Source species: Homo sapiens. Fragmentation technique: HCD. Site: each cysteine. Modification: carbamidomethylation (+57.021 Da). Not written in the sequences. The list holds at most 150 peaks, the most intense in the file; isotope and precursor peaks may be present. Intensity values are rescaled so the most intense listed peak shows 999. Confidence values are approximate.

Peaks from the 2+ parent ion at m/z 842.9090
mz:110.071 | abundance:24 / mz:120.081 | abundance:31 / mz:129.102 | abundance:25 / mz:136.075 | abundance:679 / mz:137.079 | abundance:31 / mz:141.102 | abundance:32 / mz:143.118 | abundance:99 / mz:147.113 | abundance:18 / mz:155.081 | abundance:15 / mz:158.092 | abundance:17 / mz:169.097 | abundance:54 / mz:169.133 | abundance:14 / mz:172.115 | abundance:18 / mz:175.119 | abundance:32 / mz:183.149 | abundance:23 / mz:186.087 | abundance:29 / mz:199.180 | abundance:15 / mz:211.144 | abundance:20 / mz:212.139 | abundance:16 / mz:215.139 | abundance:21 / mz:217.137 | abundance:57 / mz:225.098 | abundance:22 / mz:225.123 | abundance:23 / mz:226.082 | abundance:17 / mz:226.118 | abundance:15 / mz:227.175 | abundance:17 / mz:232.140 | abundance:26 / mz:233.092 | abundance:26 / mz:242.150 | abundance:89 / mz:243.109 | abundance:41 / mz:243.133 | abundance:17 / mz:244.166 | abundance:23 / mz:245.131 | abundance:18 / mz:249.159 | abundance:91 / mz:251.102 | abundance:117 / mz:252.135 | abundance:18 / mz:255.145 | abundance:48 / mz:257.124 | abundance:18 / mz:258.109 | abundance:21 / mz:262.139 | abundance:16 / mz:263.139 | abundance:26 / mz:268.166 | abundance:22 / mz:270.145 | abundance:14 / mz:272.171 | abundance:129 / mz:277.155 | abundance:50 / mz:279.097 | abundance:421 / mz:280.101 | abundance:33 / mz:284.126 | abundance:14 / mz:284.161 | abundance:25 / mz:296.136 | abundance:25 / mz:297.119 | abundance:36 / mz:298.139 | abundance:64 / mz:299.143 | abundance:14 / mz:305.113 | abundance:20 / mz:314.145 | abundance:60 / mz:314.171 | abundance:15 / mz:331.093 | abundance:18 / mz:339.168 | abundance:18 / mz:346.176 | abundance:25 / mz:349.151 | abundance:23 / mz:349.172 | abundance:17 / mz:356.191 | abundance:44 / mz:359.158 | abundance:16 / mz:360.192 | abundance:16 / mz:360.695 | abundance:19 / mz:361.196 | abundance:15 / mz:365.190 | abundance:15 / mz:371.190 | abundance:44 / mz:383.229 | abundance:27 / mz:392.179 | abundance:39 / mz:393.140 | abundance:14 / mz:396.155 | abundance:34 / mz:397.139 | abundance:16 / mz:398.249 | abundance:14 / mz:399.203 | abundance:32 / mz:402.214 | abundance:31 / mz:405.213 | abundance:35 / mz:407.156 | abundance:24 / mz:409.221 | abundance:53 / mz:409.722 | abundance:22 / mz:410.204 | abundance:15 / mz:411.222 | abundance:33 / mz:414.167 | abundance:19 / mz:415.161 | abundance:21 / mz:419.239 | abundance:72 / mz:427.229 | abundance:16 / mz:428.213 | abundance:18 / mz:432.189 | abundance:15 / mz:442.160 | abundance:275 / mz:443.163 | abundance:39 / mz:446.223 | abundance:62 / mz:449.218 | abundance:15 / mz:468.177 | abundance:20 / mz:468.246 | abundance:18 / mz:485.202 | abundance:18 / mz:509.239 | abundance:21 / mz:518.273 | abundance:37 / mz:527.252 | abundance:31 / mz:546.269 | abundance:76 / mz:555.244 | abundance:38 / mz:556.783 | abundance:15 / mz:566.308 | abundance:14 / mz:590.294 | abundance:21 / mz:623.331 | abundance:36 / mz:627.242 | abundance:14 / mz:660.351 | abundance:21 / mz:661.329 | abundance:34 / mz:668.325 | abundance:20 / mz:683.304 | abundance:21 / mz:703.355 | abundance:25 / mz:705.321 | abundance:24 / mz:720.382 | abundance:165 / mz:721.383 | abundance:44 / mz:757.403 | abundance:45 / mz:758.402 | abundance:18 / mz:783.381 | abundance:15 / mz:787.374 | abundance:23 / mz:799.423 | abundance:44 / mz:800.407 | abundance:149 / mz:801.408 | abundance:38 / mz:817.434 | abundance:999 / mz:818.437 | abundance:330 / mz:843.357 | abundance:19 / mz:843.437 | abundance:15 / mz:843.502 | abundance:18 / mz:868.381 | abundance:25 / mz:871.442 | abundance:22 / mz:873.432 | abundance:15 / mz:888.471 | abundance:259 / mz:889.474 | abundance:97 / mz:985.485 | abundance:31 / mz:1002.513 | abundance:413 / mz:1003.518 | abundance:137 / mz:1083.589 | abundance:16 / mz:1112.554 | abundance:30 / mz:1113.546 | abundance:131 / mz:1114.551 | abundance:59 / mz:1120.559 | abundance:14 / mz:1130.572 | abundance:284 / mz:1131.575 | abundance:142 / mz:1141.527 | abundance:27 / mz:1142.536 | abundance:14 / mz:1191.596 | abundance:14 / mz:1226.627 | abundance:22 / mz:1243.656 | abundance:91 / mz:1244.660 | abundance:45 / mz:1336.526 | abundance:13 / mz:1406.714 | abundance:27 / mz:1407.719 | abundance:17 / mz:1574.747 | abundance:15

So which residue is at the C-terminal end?
R (arginine).

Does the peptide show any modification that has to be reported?
No, there is none to report.

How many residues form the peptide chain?
14 amino acid residues.

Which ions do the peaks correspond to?
175.119 y1 +R, 272.171 y2 +P, 419.239 y3 +F, 566.308 y4 +F, 623.331 y5 +G, 720.382 y6 +P, 817.434 y7 +P, 409.221 y7 2+, 888.471 y8 +A, 1002.513 y9 +N, 1130.572 y10 +Q, 1243.656 y11 +L, 1406.714 y12 +Y, 279.097 b2 +YD, 442.160 b3 +Y, 555.244 b4 +L, 683.304 b5 +Q, 868.381 b7 +NA, 158.092 y1-NH3, 255.145 y2-NH3, 402.214 y3-NH3, 703.355 y6-NH3, 800.407 y7-NH3, 871.442 y8-NH3, 985.485 y9-NH3, 1113.546 y10-NH3, 1226.627 y11-NH3, 251.102 a2, 414.167 a3, 527.252 a4, 141.102 internal AP-CO, 155.081 internal PG, 169.097 internal AP, 186.087 internal NA, 242.150 internal LQ, 243.109 internal QN, 249.159 internal YL-CO, 252.135 internal PPG, 277.155 internal YL, 314.145 internal QNA, 356.191 internal LQN, 392.179 internal DYL, 399.203 internal PPGF, 405.213 internal YLQ, 427.229 internal LQNA, 449.218 internal PGFF, 546.269 internal PPGFF, 120.081 F immonium, 136.075 Y immonium, 137.079 Y immonium M+1, 280.101 b2 M+1, 409.722 y7 2+ M+1, 443.163 b3 M+1, 721.383 y6 M+1, 801.408 y7-NH3 M+1, 818.437 y7 M+1, 889.474 y8 M+1, 1003.518 y9 M+1, 1114.551 y10-NH3 M+1, 1131.575 y10 M+1, 1244.660 y11 M+1, 1407.719 y12 M+1

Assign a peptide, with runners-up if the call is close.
{"YDYLQNAPPGFFPR": "firm"}

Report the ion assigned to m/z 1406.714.
m/z 1406.714: y12, the last 12 residues (YLQNAPPGFFPR), charge 1+.

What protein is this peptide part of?
MICOS complex subunit MIC26 (APOO, Q9BUR5), residues 100 to 113.

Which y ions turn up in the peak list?
y1, y2, y3, y4, y5, y6, y7, y8, y9, y10, y11 and y12.

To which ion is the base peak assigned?
The peak at m/z 817.434 belongs to y7, i.e. the last 7 residues (PPGFFPR), charge 1+.